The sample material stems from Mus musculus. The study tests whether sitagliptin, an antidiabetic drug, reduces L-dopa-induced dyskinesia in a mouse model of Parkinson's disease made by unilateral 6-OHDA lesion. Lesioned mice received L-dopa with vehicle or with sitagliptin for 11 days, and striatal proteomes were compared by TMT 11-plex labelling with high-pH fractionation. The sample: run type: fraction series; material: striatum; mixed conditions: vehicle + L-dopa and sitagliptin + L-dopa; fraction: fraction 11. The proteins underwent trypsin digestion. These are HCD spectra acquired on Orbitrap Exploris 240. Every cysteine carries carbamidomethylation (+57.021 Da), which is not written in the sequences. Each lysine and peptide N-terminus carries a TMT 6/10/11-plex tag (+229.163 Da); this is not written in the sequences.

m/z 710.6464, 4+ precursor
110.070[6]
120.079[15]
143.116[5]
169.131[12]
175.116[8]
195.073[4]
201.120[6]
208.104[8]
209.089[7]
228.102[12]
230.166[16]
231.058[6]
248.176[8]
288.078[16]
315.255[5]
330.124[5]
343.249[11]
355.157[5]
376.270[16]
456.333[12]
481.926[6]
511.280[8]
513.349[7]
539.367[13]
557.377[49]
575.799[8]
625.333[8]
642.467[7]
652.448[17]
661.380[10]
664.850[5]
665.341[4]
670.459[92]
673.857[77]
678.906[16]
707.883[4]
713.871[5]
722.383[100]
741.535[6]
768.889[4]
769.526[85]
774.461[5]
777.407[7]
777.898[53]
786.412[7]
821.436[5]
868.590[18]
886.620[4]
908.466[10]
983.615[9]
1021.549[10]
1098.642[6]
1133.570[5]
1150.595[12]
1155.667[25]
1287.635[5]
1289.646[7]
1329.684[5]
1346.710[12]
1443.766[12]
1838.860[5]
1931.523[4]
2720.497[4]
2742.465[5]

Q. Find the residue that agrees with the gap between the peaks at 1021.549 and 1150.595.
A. The gap amounts to 129.046; the matching residue is glutamate (E) at residue mass 129.043.

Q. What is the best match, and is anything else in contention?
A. LLTLVVDDGIQPPVELSCKER
Posterior probability: 99%

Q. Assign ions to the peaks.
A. y1 = 175.116 | int(LS) = 201.120 | cleaved tag = 230.166 | int(DD) = 231.058 | int(DDG) = 288.078 | a1 = 315.255 | int(VDD) = 330.124 | b1 = 343.249 | b2 = 456.333 | y10+++ = 481.926 | y6++ = 511.280 | b3-H2O = 539.367 | b3 = 557.377 | y7++ = 575.799 | y8++ = 625.333 | a4 = 642.467 | b4-H2O = 652.448 | y9-H2O++ = 664.850 | y9-NH3++ = 665.341 | b4 = 670.459 | y9++ = 673.857 | y10-NH3++ = 713.871 | y10++ = 722.383 | a5 = 741.535 | b5 = 769.526 | y11-H2O++ = 777.407 | y11-NH3++ = 777.898 | y11++ = 786.412 | y4 = 821.436 | b6 = 868.590 | y5 = 908.466 | b7 = 983.615 | y6 = 1021.549 | b8 = 1098.642 | y7-NH3 = 1133.570 | y7 = 1150.595 | b9 = 1155.667 | y9-NH3 = 1329.684 | y9 = 1346.710 | y10 = 1443.766

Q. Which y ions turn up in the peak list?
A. y1, y4, y5, y6, y7, y8, y9, y10 and y11.

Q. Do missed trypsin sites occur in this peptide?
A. missed=1; after K19.